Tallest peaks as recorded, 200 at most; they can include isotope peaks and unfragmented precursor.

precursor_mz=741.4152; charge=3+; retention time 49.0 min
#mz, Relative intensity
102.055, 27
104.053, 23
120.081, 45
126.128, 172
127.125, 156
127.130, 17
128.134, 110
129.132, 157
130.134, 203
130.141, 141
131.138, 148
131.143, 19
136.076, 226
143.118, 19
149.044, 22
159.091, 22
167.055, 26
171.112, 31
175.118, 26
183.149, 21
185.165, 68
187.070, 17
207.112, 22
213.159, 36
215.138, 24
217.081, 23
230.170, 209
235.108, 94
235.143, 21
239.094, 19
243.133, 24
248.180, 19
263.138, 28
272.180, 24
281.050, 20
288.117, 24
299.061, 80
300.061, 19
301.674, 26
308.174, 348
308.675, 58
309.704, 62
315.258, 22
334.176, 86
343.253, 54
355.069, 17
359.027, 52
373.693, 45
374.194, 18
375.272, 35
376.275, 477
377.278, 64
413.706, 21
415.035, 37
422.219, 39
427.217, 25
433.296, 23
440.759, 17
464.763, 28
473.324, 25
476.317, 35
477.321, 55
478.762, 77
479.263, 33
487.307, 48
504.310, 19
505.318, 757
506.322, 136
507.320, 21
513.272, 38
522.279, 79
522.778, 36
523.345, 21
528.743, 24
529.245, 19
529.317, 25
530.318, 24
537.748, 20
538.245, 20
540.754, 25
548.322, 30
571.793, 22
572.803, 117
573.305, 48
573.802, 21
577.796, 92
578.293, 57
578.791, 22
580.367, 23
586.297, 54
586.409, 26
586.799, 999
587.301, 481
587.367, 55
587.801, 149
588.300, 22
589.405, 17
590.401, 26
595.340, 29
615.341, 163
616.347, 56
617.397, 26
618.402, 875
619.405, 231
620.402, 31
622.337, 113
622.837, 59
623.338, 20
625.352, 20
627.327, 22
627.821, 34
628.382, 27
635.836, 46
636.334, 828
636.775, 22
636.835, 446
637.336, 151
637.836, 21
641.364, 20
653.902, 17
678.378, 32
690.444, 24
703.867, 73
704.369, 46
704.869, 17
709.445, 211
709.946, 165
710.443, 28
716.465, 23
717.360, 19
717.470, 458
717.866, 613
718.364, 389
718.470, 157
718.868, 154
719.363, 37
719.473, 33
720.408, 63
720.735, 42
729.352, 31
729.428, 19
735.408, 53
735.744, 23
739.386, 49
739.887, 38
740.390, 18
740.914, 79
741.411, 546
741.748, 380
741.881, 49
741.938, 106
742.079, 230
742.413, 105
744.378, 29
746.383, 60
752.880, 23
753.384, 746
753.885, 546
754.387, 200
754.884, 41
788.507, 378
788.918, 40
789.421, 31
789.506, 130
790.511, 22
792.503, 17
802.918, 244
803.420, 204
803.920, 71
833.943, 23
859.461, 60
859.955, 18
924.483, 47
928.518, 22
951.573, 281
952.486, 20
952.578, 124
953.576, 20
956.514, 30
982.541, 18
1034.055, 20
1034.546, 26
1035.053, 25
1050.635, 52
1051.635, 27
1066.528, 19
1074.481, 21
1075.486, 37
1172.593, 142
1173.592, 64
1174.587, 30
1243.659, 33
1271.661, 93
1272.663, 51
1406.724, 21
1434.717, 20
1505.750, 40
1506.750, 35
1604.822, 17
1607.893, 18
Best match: [+229.1629]-RNDMPLSEVYAVIEK[+229.1629]
Reliability: near certain
Calculated mass: 2221.2182 Da; Mass error: +2.5 ppm; Intensity explained: 83%; Bond coverage: 12 of 14; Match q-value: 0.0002; Protein's organism: Oceanidesulfovibrio marinus; Residues the ladder does not order: R1-D3
Ions assigned:
m/z 102.06: imm E
m/z 104.05: imm M
m/z 126.13: reporter ion
m/z 127.13: reporter ion
m/z 127.13: reporter ion
m/z 128.13: reporter ion
m/z 129.13: reporter ion
m/z 130.13: reporter ion
m/z 130.14: reporter ion
m/z 131.14: reporter ion
m/z 131.14: reporter ion
m/z 136.08: imm Y
m/z 143.12: int. AV-CO
m/z 171.11: int. AV
m/z 185.17: int. VI-CO
m/z 207.11: int. YA-CO
m/z 213.16: int. VI
m/z 215.14: int. IE-CO
m/z 217.08: int. SE
m/z 230.17: tag ion
m/z 235.11: int. YA
m/z 235.14: int. VY-CO
m/z 243.13: int. IE
m/z 263.14: int. VY
m/z 308.17: b3^2
m/z 308.68: b3^2 isotope
m/z 309.70: y3^2
m/z 334.18: int. VYA
m/z 373.69: b4^2
m/z 374.19: b4^2 isotope
m/z 376.28: y1
m/z 377.28: y1 isotope
m/z 413.71: b5-NH3^2
m/z 422.22: b5^2
m/z 427.22: int. PLSE
m/z 478.76: b6^2
m/z 479.26: b6^2 isotope
m/z 487.31: y2-H2O
m/z 505.32: y2
m/z 506.32: y2 isotope
m/z 507.32: y2 2nd isotope
m/z 513.27: b7-H2O^2
m/z 522.28: b7^2
m/z 522.78: b7^2 isotope
m/z 577.80: b8-H2O^2
m/z 578.29: b8-H2O^2 isotope
m/z 578.79: b8-H2O^2 2nd isotope
m/z 586.80: b8^2
m/z 587.30: b8^2 isotope
m/z 587.80: b8^2 2nd isotope
m/z 588.30: b8^2 3rd isotope
m/z 615.34: b3
m/z 616.35: b3 isotope
m/z 618.40: y3
m/z 619.41: y3 isotope
m/z 620.40: y3 2nd isotope
m/z 625.35: y9-NH3^2
m/z 627.33: b9-H2O^2
m/z 627.82: b9-NH3^2
m/z 636.33: b9^2
m/z 636.84: b9^2 isotope
m/z 637.34: b9^2 2nd isotope
m/z 637.84: b9^2 3rd isotope
m/z 717.47: y4
m/z 717.87: b10^2
m/z 718.36: b10^2 isotope
m/z 718.47: y4 isotope
m/z 718.87: b10^2 2nd isotope
m/z 719.36: b10^2 3rd isotope
m/z 719.47: y4 2nd isotope
m/z 729.35: b4-NH3
m/z 735.41: precursor-H2O^3
m/z 735.74: precursor-H2O^3 isotope
m/z 741.41: precursor^3
m/z 741.75: precursor^3 isotope
m/z 742.08: precursor^3 2nd isotope
m/z 742.41: precursor^3 3rd isotope
m/z 744.38: b11-H2O^2
m/z 746.38: b4
m/z 753.38: b11^2
m/z 753.89: b11^2 isotope
m/z 754.39: b11^2 2nd isotope
m/z 754.88: b11^2 3rd isotope
m/z 788.51: y5
m/z 789.51: y5 isotope
m/z 790.51: y5 2nd isotope
m/z 802.92: b12^2
m/z 803.42: b12^2 isotope
m/z 803.92: b12^2 2nd isotope
m/z 859.46: b13^2
m/z 859.96: b13^2 isotope
m/z 928.52: a6
m/z 951.57: y6
m/z 952.58: y6 isotope
m/z 953.58: y6 2nd isotope
m/z 956.51: b6
m/z 1050.64: y7
m/z 1051.64: y7 isotope
m/z 1172.59: b8
m/z 1173.59: b8 isotope
m/z 1174.59: b8 2nd isotope
m/z 1243.66: a9
m/z 1271.66: b9
m/z 1272.66: b9 isotope
m/z 1406.72: a10
m/z 1434.72: b10
m/z 1505.75: b11
m/z 1506.75: b11 isotope
m/z 1604.82: b12
m/z 1607.89: y12

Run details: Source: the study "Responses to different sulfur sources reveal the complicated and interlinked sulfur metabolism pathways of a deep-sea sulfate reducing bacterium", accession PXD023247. The biological source of the sample is Oceanidesulfovibrio marinus. Conditions of this sample: run type: fraction series; strain: CS1; material: cells. Proteolysis was carried out with trypsin. Mass spectrometer: Q Exactive Plus. Fragmentation method: HCD.